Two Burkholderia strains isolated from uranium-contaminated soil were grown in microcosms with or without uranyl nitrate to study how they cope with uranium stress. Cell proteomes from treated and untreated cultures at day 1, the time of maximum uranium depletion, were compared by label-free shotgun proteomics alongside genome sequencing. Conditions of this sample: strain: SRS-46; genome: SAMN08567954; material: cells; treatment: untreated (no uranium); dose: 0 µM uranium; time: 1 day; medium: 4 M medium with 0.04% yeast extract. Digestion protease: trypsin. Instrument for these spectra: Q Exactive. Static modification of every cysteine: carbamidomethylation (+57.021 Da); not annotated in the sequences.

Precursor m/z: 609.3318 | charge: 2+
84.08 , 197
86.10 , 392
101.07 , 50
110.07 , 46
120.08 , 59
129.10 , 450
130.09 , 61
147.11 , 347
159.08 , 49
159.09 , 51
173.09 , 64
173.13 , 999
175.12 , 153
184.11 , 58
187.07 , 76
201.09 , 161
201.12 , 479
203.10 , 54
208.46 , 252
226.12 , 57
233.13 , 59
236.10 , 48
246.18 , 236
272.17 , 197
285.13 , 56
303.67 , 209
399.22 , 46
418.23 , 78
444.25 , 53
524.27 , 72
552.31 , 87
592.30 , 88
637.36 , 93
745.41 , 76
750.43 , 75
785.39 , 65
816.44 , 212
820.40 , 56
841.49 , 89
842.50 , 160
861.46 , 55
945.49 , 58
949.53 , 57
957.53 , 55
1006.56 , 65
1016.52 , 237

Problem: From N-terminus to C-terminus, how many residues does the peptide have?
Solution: Number of residues: 11.

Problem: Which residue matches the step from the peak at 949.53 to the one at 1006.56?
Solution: With a residue mass of 57.02, glycine (G) matches the gap of 57.03.

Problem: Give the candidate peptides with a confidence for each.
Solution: NPGAQIIYDVK (0.99)

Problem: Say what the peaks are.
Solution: 129.10 -> y1-H2O, 86.10 -> imm(L/I), 147.11 -> y1, 246.18 -> y2, 84.08 -> imm(K-NH3), 637.36 -> y5, 552.31 -> y10^2+, 750.43 -> y6, 524.27 -> y4, 1006.56 -> y9, 130.09 -> y1-NH3, 184.11 -> a2, 949.53 -> y8, 226.12 -> int PGA, 861.46 -> y7-NH3, 101.07 -> imm(Q)
Apparently also in the isolation window: SLAEADLVAEAK, charge 2, m/z 608.83; its peaks: 201.12 -> b2, 418.23 -> y4, 745.41 -> y7, 816.44 -> y8, 945.49 -> y9, 1016.52 -> y10